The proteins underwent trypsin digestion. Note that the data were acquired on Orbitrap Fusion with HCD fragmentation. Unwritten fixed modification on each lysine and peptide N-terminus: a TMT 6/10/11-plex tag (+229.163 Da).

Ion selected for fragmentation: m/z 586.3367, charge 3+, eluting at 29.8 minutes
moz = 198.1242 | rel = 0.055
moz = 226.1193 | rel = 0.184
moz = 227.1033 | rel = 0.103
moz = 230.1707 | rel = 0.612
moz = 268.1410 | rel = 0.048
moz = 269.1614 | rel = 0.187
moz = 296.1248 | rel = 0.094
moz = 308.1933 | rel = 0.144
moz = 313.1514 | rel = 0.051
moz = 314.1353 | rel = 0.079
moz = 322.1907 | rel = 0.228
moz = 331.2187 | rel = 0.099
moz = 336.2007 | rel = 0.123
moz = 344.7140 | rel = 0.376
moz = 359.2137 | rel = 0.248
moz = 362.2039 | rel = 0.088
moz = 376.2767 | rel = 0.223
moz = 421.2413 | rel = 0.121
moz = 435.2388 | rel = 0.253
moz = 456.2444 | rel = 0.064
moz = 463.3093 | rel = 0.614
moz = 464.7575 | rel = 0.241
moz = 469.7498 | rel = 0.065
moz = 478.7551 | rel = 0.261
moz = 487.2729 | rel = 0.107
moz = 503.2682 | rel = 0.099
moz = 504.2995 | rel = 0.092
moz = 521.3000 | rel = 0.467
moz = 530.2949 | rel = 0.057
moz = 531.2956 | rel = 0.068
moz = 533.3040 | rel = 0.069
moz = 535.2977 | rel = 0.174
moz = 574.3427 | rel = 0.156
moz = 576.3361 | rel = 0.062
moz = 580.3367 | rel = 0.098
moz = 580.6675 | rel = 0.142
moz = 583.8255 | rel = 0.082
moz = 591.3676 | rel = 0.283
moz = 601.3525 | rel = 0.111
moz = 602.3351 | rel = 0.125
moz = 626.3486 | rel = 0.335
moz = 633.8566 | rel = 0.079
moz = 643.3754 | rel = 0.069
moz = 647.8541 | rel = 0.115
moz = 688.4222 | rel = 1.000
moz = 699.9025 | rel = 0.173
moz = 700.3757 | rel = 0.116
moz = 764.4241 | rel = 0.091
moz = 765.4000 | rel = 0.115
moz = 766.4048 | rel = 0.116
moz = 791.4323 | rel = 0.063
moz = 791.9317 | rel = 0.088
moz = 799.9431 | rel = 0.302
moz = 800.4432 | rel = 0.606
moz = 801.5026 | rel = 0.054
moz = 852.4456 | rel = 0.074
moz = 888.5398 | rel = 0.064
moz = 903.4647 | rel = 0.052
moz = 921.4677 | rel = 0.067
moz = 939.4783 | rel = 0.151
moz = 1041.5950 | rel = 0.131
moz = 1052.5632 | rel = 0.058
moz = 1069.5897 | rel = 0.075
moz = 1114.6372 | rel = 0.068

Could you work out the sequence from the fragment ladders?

Since the precursor at m/z 586.3367 has charge 3+, its neutral mass is 1755.988 Da.

In the y series, reading runs from the C-terminus and begins at water plus a proton (19.018):
y1 376.2767: +357.2589 = K(+229.16)
y2 463.3093: +87.0326 = S
y3 591.3676: +128.0583 = Q
y4 688.4222: +97.0546 = P
y5 801.5026: +113.0804 = L/I
y6 888.5398: +87.0372 = S
y8 1114.6372: +226.0974 = a gap, perhaps E + P
How far from the last y ion to MH+? 642.36 = unidentified residues

The b ions, taken from the N-terminus, build up from a proton (1.007):
b1 359.2137: +358.2064 = E with the terminal +229.16
b2 487.2729: +128.0592 = Q
b3 643.3754: +156.1025 = R
b 1069.5897: +426.2143 = unidentified residues

Result: EQR[226.0974 Da]SLPQSK, incomplete where a mass is shown. L = Leu or Ile.

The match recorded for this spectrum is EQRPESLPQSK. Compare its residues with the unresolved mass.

PE weighs 226.095, for the gap of 226.0974.
Whole peptide: calculated 1755.988 Da, measured 1755.988.

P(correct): 99%
Annotated peaks: PQ-CO internal 198.1242 | PQ internal 226.1193 | PE internal 227.1033 | cleaved tag 230.1707 | PES-H2O internal 296.1248 | PQS internal 313.1514 | PES internal 314.1353 | b3++ 322.1907 | a1+ 331.2187 | y4-NH3++ 336.2007 | y4++ 344.7140 | b1+ 359.2137 | b4-NH3++ 362.2039 | y1+ 376.2767 | b5++ 435.2388 | y2+ 463.3093 | b6-H2O++ 469.7498 | b6++ 478.7551 | b2+ 487.2729 | b7++ 535.2977 | y3-NH3+ 574.3427 | precursor-H2O+++ 580.3367 | precursor-NH3+++ 580.6675 | b8++ 583.8255 | y3+ 591.3676 | b3-NH3+ 626.3486 | b3+ 643.3754 | b9++ 647.8541 | y4+ 688.4222 | y10++ 699.9025 | y5+ 801.5026 | b5-NH3+ 852.4456 | y6+ 888.5398 | b6-NH3+ 939.4783 | a7+ 1041.5950 | b7-NH3+ 1052.5632 | b7+ 1069.5897 | y8+ 1114.6372